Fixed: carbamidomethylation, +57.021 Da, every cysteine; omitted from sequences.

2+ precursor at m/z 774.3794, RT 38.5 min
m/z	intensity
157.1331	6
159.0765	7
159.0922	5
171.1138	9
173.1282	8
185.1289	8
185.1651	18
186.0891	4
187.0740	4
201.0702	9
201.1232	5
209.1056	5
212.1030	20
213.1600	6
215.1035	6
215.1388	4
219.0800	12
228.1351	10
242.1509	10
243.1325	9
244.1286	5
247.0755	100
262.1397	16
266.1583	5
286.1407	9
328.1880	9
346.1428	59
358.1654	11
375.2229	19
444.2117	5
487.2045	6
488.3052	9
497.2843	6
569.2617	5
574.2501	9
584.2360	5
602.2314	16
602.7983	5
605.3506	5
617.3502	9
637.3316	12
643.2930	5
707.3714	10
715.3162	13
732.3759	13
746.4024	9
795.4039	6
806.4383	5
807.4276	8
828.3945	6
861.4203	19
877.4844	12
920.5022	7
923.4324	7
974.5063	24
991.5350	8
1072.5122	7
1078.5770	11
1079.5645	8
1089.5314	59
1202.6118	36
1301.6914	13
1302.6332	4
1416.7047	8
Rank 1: MDVIDLEDEIIDK
Match confidence: secure
Mods: none
Precursor mass error: +0.4 ppm
Bond coverage: 11 of 12
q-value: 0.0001
Neutral mass: 1546.744 Da
Fragment ions:
- 247.0755: b2
- 346.1428: b3
- 1089.5314: y9
- 1202.6118: y10
- 974.5063: y8
- 375.2229: y3
- 861.4203: y7
- 185.1651: internal VI-CO
- 262.1397: y2
- 732.3759: y6
- 1301.6914: y11
- 219.0800: a2
- 328.1880: internal DVI
- 617.3502: y5
- 243.1325: internal LE
- 574.2501: b5
- 488.3052: y4
- 1416.7047: y12
- 1072.5122: y9-NH3
- 213.1600: internal VI
- 487.2045: internal LEDE
- 215.1035: internal DV
- 244.1286: y2-H2O
- 215.1388: internal LE-CO

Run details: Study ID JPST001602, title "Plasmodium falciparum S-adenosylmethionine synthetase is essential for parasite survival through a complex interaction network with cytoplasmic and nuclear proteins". Experimental condition: organism: Plasmodium falciparum; strain: NF54; extract: streptavidin pull-down of biotinylated proteins; method: nanoLC-MS/MS Orbitrap Exploris 480 DDA positive mode. Protease for the digest: trypsin. Precursor fragmentation: HCD.